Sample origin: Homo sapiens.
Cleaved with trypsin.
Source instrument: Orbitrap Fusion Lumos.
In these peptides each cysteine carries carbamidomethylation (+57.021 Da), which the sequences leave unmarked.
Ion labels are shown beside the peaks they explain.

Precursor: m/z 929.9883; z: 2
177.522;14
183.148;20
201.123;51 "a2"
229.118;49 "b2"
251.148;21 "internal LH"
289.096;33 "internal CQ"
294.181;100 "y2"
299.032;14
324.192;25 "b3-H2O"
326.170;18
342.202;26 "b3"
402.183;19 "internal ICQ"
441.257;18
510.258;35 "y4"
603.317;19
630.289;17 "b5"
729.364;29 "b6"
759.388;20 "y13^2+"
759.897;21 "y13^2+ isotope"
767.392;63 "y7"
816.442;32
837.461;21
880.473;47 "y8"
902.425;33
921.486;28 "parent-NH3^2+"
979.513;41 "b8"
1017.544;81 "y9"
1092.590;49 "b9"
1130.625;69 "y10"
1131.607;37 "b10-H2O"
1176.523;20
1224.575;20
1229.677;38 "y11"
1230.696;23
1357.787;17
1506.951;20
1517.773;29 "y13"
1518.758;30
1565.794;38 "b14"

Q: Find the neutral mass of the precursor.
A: The neutral mass is 1857.962 Da, from (m/z − 1.00728) × 2.

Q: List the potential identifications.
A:
1. EVICQVLHLGTVTDFK (confident)

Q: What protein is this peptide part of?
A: OX-2 membrane glycoprotein (CD200, P41217), residues 211 to 226.

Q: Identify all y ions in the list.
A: y2, y4, y7, y8, y9, y10, y11 and y13.